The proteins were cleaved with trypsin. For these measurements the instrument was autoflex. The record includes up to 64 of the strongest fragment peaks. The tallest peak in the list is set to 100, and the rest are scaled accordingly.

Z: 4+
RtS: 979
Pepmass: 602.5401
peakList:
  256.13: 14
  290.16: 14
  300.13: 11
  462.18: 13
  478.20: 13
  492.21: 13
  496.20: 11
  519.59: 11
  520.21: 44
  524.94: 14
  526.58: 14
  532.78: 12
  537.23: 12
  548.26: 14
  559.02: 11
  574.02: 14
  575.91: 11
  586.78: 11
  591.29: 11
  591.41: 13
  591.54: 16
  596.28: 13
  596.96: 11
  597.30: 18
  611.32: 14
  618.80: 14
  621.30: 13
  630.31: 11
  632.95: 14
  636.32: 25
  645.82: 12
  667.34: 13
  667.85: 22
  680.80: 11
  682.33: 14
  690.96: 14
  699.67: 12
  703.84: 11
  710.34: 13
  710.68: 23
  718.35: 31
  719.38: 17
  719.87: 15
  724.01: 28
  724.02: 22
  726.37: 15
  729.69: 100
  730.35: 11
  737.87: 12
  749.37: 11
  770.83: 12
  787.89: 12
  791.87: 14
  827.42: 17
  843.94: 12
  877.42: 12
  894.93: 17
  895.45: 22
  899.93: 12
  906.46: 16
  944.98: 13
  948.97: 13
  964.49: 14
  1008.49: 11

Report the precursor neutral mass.
With 1.00728 as the proton mass, (m/z − 1.00728) × 4 = 2406.131 Da.

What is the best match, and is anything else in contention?
(cam)-YGNQVSEHTLGTVHTHSAHFK, 0.85

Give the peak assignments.
300.13 GNQ internal; 478.20 b8-NH3++; 520.21 b4; 524.94 y14+++; 537.23 b9++; 596.96 y16+++; 611.32 y11++; 667.85 y12++; 710.68 y19+++; 726.37 y6; 729.69 y20+++; 827.42 y7; 894.93 y16++; 964.49 y8

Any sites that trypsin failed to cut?
The peptide contains none.